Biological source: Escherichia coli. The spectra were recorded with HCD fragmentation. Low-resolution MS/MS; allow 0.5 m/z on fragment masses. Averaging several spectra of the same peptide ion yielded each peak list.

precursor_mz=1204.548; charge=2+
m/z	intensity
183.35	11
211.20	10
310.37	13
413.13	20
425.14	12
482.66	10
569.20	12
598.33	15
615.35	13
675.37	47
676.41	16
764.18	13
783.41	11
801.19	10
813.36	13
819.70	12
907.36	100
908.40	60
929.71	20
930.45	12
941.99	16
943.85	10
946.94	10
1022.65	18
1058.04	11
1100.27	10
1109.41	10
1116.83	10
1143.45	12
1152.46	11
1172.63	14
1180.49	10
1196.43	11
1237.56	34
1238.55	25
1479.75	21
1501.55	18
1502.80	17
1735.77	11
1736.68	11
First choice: PLSDSDWQELGASDPGLASGDYK
Chance of being right: 99%
Formula: C104H154N26O40
Intensity explained: 58%
Source protein: Outer membrane protein assembly factor BamC (bamC, P0A903)
Protein's organism: Escherichia coli
Order not fixed by the main ion series: P1-L2, S3-D4, S5-D6, E9-L10, P15-A18, S19-G20, Y22-K23
Marked peaks:
- 310.37: y2
- 425.14: y3
- 569.20: y5
- 907.36: y9
- 1022.65: y10
- 1109.41: y11
- 1180.49: y12
- 1237.56: y13
- 1479.75: y15
- 211.20: b2
- 413.13: b4
- 615.35: b6
- 801.19: b7
- 1501.55: b14
- 783.41: b7-H2O
- 183.35: a2
- 1143.45: a10
- 908.40: y9 isotope
- 1238.55: y13 isotope